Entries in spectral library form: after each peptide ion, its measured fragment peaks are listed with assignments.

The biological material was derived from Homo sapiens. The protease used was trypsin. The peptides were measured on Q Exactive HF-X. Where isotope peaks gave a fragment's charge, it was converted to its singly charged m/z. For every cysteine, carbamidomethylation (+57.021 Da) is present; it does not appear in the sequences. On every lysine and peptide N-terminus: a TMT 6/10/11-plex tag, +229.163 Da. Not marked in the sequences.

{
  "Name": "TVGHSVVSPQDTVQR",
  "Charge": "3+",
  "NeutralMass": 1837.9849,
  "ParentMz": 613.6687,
  "peakList": [[1226.735, 100], [693.389, 35, "b5-H2O"], [711.400, 32, "b5"], [624.368, 29, "b4"], [230.171, 28, "whole tag"], [1069.608, 24], [487.309, 20, "b3"], [110.071, 19, "immonium H"], [1071.615, 19], [175.119, 17, "y1"], [596.373, 16, "a4"], [326.183, 15], [843.434, 14, "y7"], [343.255, 14], [658.418, 11], [342.206, 11], [315.260, 10], [764.463, 9], [503.295, 9, "y4"], [442.324, 7], [226.119, 7], [1029.535, 6, "y9"], [792.458, 6, "b6-H2O"], [884.485, 6], [665.395, 6], [931.469, 5], [782.473, 5, "a6"], [115.087, 5], [569.324, 5], [930.466, 4, "y8"], [657.415, 4], [785.417, 4], [169.097, 4], [618.322, 4, "y5"], [883.483, 3], [997.571, 3], [810.468, 3, "b6"], [530.358, 3], [341.146, 3, "int. PQD"], [640.408, 3], [746.381, 3, "y6"], [430.287, 3, "b2"], [784.415, 3], [101.071, 3, "immonium Q"], [1053.589, 2], [552.298, 2], [158.093, 2, "y1-NH3"], [331.219, 2, "b1"], [630.422, 2], [112.087, 2, "immonium R-NH3"], [826.407, 2, "y7-NH3"], [283.177, 2], [329.239, 2], [187.108, 2], [568.321, 2], [159.113, 2], [141.102, 2], [286.152, 2, "y2-NH3"], [173.150, 2], [1209.709, 2], [188.160, 2], [529.355, 2], [214.272, 2], [681.389, 2]]
}
Confidence: 0.99

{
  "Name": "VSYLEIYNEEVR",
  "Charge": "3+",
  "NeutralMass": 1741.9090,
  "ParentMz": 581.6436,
  "peakList": [[136.076, 100, "immonium Y"], [110.072, 89], [230.171, 87, "whole tag"], [579.336, 80, "b3"], [175.119, 62, "y1"], [429.267, 55], [120.081, 52], [692.420, 49, "b4"], [809.382, 46, "y6"], [416.272, 45, "b2"], [822.466, 41], [566.327, 37], [274.188, 37, "y2"], [821.464, 34, "b5"], [646.318, 34, "y5"], [694.385, 32], [159.092, 31], [102.055, 29, "immonium E"], [538.332, 29], [583.353, 28], [551.341, 26, "a3"], [301.208, 25], [329.240, 25, "b1"], [248.182, 21], [101.071, 18], [793.468, 15, "a5"], [532.275, 14, "y4"], [158.093, 13, "y1-NH3"], [301.245, 12, "a1"], [561.325, 12, "b3-H2O"], [401.272, 10], [403.231, 10, "y3"], [197.129, 10], [664.426, 9, "a4"], [331.221, 9], [376.277, 8], [244.094, 8, "int. NE"], [257.162, 8, "y2-NH3"], [278.115, 8, "int. YN"], [521.305, 8], [273.213, 8], [386.261, 7], [112.087, 7, "immonium R-NH3"], [373.136, 7, "int. NEE"], [923.470, 7], [166.114, 7], [807.466, 7], [314.195, 7], [214.262, 7], [119.049, 6], [318.235, 6], [398.261, 6, "b2-H2O"], [215.140, 6], [629.291, 6, "y5-NH3"], [1259.579, 6], [1138.577, 6], [407.157, 6, "int. YNE"], [922.466, 6, "y7"], [1480.831, 6], [691.398, 6], [187.072, 6], [762.448, 5], [132.081, 5], [249.160, 5]]
}
Confidence: 0.99

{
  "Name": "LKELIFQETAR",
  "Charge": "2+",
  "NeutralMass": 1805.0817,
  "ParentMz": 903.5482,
  "peakList": [[1807.098, 100], [230.171, 29, "whole tag"], [1648.967, 23], [1651.976, 21], [175.119, 14, "y1"], [1055.726, 10, "b5"], [1460.900, 8], [829.557, 8, "b3"], [1330.853, 7, "b7"], [1202.795, 7, "b6"], [347.204, 7, "y3"], [1790.073, 6], [1464.849, 6], [1633.952, 6], [943.644, 5], [343.255, 5, "b1"], [1763.071, 4], [1631.946, 4], [1561.947, 4], [315.260, 4, "a1"], [1577.934, 3], [110.071, 3], [1543.937, 3], [433.298, 3], [173.150, 3], [1027.731, 3, "a5"], [358.229, 3], [751.376, 2, "y6"], [700.515, 2, "b2"], [1107.589, 2], [471.824, 2], [978.547, 2], [156.123, 2], [158.136, 2], [120.081, 2, "immonium F"], [155.126, 2], [158.093, 2, "y1-NH3"], [248.181, 2], [1746.062, 2], [188.160, 2], [1628.960, 2], [376.276, 2], [246.157, 2, "y2"], [176.160, 2], [942.641, 2, "b4"], [112.087, 2, "immonium R-NH3"], [757.406, 2], [895.047, 2], [186.153, 2], [870.490, 2], [136.076, 2], [1303.862, 2], [898.597, 2], [1719.929, 2], [785.517, 2], [1474.845, 1], [977.544, 1, "y8"], [1432.906, 1], [983.574, 1], [1082.645, 1], [801.562, 1, "a3"], [158.130, 1], [229.130, 1, "y2-NH3"], [330.178, 1, "y3-NH3"]]
}
Confidence: 0.99

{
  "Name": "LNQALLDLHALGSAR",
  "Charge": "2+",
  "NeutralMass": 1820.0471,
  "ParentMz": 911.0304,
  "peakList": [[230.171, 100, "whole tag"], [1822.063, 46], [824.476, 34, "y8"], [1592.894, 33], [110.072, 30, "immonium H"], [713.479, 29], [1664.937, 26], [642.441, 26], [442.324, 26], [329.240, 23], [376.277, 22], [343.255, 20, "b1"], [555.409, 19], [371.157, 19], [245.096, 18], [175.119, 17, "y1"], [695.468, 17], [315.260, 16, "a1"], [998.595, 15], [1200.646, 14], [656.395, 13, "b4"], [585.358, 13, "b3"], [624.430, 12], [1110.676, 11, "b8"], [457.299, 11, "b2"], [181.098, 11], [120.081, 10], [1084.633, 10], [301.245, 10], [136.076, 10], [599.373, 10], [690.438, 10], [769.480, 10, "b5"], [1479.815, 9], [1707.918, 9], [997.591, 9, "b7"], [1247.736, 8, "b9"], [1805.037, 8], [392.164, 8], [891.482, 7], [974.518, 7], [1155.670, 7], [153.103, 7], [504.336, 7], [1318.777, 7, "b10"], [1237.712, 6], [173.150, 6], [574.332, 6, "y6"], [557.363, 6, "a3"], [762.437, 6], [167.082, 6], [992.528, 6], [1864.012, 6], [711.392, 6, "y7"], [1165.674, 6, "y11"], [1053.591, 6], [939.502, 6, "y9"], [185.093, 5], [1103.594, 5], [248.182, 5], [188.160, 5], [328.168, 5], [176.160, 5], [322.188, 5, "int. LHA"]]
}
Confidence: 0.99